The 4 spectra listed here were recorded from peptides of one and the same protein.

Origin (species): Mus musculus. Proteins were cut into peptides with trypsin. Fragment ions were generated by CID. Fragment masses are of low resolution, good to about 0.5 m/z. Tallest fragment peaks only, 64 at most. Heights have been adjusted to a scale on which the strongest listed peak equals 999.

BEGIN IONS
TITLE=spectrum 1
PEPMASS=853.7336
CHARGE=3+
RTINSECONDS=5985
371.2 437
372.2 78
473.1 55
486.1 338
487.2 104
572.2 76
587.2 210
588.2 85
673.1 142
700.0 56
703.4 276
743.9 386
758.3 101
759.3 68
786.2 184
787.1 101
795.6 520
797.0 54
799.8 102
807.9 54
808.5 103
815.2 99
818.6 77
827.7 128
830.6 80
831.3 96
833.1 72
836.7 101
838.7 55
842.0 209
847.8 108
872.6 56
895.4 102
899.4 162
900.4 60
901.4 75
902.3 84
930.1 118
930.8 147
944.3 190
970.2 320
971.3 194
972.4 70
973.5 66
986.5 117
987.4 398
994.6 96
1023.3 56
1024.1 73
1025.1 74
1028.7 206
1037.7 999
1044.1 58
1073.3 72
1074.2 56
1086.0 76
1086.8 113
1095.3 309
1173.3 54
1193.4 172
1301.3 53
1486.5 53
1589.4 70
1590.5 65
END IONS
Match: (+229.16)-ASAFNSW(+31.99)FENAEEDLTDPVR [85%]; anything else [15%]
Explained peaks: 371.2 -> y3, 486.1 -> y4, 587.2 -> y5, 815.2 -> y7, 944.3 -> y8, 1073.3 -> y9, 1086.8 -> y18(2+), 1301.3 -> b9, 1486.5 -> b11, 743.9 -> b11(2+), 808.5 -> b12(2+), 930.8 -> b14(2+), 987.4 -> b15(2+), 1037.7 -> b16(2+), 1095.3 -> b17(2+), 1193.4 -> b19(2+), 703.4 -> b5-NH3, 1086.0 -> b17-H2O(2+), 847.8 -> prec-H2O(3+), 372.2 -> y3+i, 487.2 -> y4+i, 588.2 -> y5+i, 1074.2 -> y9+i

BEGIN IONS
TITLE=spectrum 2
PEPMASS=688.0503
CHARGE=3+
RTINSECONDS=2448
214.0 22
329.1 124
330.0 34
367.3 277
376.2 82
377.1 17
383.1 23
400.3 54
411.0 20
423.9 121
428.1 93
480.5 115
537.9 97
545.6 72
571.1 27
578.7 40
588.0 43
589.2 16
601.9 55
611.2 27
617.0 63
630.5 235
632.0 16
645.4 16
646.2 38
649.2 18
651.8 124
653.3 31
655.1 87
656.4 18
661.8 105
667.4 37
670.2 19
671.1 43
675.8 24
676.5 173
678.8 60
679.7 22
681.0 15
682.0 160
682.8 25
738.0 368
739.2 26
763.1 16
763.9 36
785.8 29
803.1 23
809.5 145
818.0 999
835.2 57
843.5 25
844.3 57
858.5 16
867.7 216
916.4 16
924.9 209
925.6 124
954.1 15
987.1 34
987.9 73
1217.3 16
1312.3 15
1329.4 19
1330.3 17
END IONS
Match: VNDVC(+57.02)TNGQDLIK(+229.16)K(+229.16) [99%]
Explained peaks: 376.2 -> y1, 367.3 -> y2(2+), 423.9 -> y3(2+), 480.5 -> y4(2+), 537.9 -> y5(2+), 601.9 -> y6(2+), 630.5 -> y7(2+), 738.0 -> y9(2+), 818.0 -> y10(2+), 867.7 -> y11(2+), 578.7 -> y11(3+), 924.9 -> y12(2+), 655.1 -> y13(3+), 214.0 -> b2, 329.1 -> b3, 428.1 -> b4, 588.0 -> b5, 571.1 -> b5-NH3, 671.1 -> b6-H2O, 682.0 -> prec-H2O(3+), 377.1 -> y1+i, 589.2 -> b5+i

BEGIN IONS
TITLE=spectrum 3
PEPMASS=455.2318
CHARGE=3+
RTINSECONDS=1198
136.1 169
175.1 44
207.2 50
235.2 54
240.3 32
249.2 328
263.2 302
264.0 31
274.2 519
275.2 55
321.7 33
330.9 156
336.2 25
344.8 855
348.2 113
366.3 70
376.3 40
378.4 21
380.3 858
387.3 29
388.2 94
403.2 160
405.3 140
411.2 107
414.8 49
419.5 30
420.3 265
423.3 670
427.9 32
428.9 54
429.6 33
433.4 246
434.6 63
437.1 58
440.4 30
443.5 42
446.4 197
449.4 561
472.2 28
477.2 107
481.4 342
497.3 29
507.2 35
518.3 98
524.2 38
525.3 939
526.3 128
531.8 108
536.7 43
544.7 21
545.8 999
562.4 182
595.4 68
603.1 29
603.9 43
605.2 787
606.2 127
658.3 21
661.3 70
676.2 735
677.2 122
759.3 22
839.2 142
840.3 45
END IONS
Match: (+229.16)-ASHYASDEVR [99%]
Explained peaks: 175.1 -> y1, 274.2 -> y2, 403.2 -> y3, 518.3 -> y4, 605.2 -> y5, 676.2 -> y6, 839.2 -> y7, 420.3 -> y7(2+), 388.2 -> b2, 525.3 -> b3, 263.2 -> b3(2+), 344.8 -> b4(2+), 759.3 -> b5, 380.3 -> b5(2+), 481.4 -> b7(2+), 545.8 -> b8(2+), 595.4 -> b9(2+), 658.3 -> y6-H2O, 411.2 -> y7-H2O(2+), 507.2 -> b3-H2O, 497.3 -> a3, 449.4 -> prec-H2O(3+), 136.1 -> Imm-Y, 526.3 -> b3+i, 606.2 -> y5+i, 677.2 -> y6+i, 840.3 -> y7+i

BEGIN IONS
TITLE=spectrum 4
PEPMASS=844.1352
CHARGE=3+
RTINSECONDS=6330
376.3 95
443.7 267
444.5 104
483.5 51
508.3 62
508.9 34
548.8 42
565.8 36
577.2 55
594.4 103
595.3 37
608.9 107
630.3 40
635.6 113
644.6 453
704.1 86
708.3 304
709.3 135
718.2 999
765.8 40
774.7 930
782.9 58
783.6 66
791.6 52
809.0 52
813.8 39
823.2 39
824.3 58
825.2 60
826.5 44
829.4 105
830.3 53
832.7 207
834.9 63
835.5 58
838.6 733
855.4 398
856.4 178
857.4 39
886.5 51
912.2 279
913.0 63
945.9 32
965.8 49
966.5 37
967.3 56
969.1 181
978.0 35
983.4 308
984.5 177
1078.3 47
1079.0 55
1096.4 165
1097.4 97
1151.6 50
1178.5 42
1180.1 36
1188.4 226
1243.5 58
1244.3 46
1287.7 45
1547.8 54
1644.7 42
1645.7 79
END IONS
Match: (+229.16)-AK(+229.16)LDENSAFLQFNW(+31.99)K(+229.16) [90%]
Explained peaks: 376.3 -> y1, 594.4 -> y2, 708.3 -> y3, 855.4 -> y4, 983.4 -> y5, 1096.4 -> y6, 548.8 -> y6(2+), 1243.5 -> y7, 1644.7 -> y11, 886.5 -> b4, 443.7 -> b4(2+), 508.3 -> b5(2+), 608.9 -> b7(2+), 1287.7 -> b8, 644.6 -> b8(2+), 718.2 -> b9(2+), 1547.8 -> b10, 774.7 -> b10(2+), 838.6 -> b11(2+), 912.2 -> b12(2+), 969.1 -> b13(2+), 1078.3 -> b14(2+), 577.2 -> y2-NH3, 966.5 -> y5-NH3, 635.6 -> b8-H2O(2+), 829.4 -> b11-H2O(2+), 630.3 -> a2, 595.3 -> y2+i, 709.3 -> y3+i, 856.4 -> y4+i, 984.5 -> y5+i, 1097.4 -> y6+i, 1244.3 -> y7+i

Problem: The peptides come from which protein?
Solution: Spectrin alpha chain, non-erythrocytic 1 (Sptan1, P16546).